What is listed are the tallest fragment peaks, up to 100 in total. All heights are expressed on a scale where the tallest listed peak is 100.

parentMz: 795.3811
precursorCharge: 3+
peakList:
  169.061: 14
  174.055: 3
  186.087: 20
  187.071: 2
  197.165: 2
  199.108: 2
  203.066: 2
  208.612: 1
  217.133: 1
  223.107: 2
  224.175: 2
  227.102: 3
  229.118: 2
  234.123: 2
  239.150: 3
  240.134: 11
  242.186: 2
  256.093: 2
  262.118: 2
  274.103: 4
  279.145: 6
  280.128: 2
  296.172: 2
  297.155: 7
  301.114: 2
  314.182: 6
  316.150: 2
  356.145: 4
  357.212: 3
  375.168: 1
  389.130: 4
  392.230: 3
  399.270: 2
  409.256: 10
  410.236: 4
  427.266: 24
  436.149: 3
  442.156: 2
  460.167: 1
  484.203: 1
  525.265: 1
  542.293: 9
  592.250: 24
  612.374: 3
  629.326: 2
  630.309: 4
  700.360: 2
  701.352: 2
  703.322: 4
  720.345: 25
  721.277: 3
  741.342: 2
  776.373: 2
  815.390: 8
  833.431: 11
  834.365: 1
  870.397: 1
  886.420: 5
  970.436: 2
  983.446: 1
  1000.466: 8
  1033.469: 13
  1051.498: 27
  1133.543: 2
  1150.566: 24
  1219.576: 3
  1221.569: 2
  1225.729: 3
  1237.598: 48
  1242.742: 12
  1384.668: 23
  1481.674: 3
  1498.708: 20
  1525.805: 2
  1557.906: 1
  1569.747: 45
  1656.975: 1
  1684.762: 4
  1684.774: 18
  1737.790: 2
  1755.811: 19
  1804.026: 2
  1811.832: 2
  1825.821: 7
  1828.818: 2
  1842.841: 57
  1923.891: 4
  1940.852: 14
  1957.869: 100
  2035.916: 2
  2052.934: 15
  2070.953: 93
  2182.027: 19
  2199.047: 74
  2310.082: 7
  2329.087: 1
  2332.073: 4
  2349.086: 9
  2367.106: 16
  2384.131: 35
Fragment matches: 1957.869 is y(16)+, 2070.953 is y(17)+, 2199.047 is y(18)+, 1842.841 is y(15)+, 1237.598 is y(9)+, 1569.747 is y(12)+, 2384.131 is p+, 1051.498 is y(7)+, 720.345 is y(5)+, 1150.566 is y(8)+, 427.266 is b(4)+, 592.250 is y(4)+, 1384.668 is y(10)+, 1498.708 is y(11)+, 186.087 is b(2)+, 1755.811 is y(14)+, 2182.027 is y(18)-NH3+, 1684.774 is y(13)+, 2052.934 is y(17)-H2O+, 1940.852 is y(16)-NH3+, 169.061 is b(2)-NH3+, 833.431 is y(6)+, 409.256 is b(4)-H2O+, 542.293 is b(5)+, 815.390 is b(8)+, 1000.466 is b(10)+, 2310.082 is y(19)-NH3+, 1825.821 is y(15)-NH3+, 297.155 is b(3)-NH3+, 314.182 is b(3)+, 886.420 is b(9)+, 410.236 is b(4)-NH3+, 389.130 is int DSAD, 274.103 is int DSA, 703.322 is y(5)-NH3+, 357.212 is int KLD, 436.149 is y(3)+, 1481.674 is y(11)-NH3+, 262.118 is int NF, 1737.790 is y(14)-H2O+, 301.114 is int DAN, 970.436 is y(16)-H2O++, 1133.543 is y(8)-NH3+, 256.093 is int DSA-H2O, 242.186 is int KL, 629.326 is b(6)+, 203.066 is int DS, 229.118 is int LD, 776.373 is y(12)-H2O++, 399.270 is a(4)+, 700.360 is b(7)+, 296.172 is b(3)-H2O+, 234.123 is int NF-CO, 741.342 is y(11)-NH3++, 316.150 is int LDS, 187.071 is int AD, 525.265 is b(5)-NH3+, 983.446 is b(10)-NH3+
Top hit: GQKLDSADANFSVW(+31.99)IKRC(+57.02)QE [0.90]
Chemical formula: C101H158N30O35S | Matched intensity: 85% | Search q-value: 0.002 | From protein: Isoform 2 of Protein SGT1 homolog (SUGT1, Q9Y2Z0-2) | Location: 105-124 | Observed mass: 2383.121 Da | Order not shown by the fragments: G1-Q2, C18-E20

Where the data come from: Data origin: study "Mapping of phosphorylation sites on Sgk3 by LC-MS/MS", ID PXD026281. Organism of origin: Homo sapiens. Sample details: strain: HEK 293T cells (expression host); material: purified recombinant Sgk3 protein; extract: GluC digest. The enzyme used for digestion was Glu-C. Instrument for these spectra: Q Exactive. Note that fragments of known charge are reported as if singly charged.